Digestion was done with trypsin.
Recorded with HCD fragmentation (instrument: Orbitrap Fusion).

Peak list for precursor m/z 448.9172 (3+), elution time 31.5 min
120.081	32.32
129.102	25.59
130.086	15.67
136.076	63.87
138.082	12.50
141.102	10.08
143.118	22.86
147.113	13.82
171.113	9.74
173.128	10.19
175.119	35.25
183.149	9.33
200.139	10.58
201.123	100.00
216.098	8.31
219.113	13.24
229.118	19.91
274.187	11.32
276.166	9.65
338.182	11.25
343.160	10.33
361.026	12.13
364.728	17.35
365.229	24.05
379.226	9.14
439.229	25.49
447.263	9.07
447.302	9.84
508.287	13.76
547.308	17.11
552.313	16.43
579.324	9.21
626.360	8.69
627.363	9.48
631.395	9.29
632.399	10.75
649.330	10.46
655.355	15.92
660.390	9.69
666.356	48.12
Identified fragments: [(147.113, "y1 +K"), (547.308, "y5"), (660.390, "y6 +L"), (379.226, "y7(2+) +P"), (129.102, "y1-H2O"), (130.086, "y1-NH3"), (200.139, "y2-H2O"), (201.123, "y2-NH3")]
Putative peptide: SKDAVSPLTDLAK, probability 0.90
PTMs: none; Precursor mass error: +0.1 ppm; Neutral mass: 1343.730 Da